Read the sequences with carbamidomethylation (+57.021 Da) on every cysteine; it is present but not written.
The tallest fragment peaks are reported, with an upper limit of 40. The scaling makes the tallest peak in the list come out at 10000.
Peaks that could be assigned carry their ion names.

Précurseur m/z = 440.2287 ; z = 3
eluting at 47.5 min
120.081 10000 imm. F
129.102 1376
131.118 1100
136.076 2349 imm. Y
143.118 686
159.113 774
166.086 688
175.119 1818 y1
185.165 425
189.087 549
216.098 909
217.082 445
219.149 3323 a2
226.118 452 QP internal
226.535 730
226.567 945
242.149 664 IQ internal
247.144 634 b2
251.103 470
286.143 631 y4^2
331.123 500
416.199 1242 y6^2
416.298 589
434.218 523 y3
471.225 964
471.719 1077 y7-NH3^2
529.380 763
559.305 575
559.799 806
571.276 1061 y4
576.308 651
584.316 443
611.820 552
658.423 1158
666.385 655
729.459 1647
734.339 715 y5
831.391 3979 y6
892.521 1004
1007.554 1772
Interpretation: FVIQPYHMQR
How sure: very strong
Modifications: none | Elemental formula: C61H91N17O14S | Error: -0.7 ppm | Intensity explained: 57% | Bonds covered: 6 of 9 | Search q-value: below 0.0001 | Residues the ladder does not order: F1-V2, I3-Q4, M8-Q9

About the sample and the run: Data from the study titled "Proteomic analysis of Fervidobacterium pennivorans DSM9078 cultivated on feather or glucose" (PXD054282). Species: Fervidobacterium pennivorans DSM 9078. Conditions of this sample: strain: DSM 9078; genome: CP003260. Digestion was done with trypsin. MS instrument: Orbitrap Exploris 480.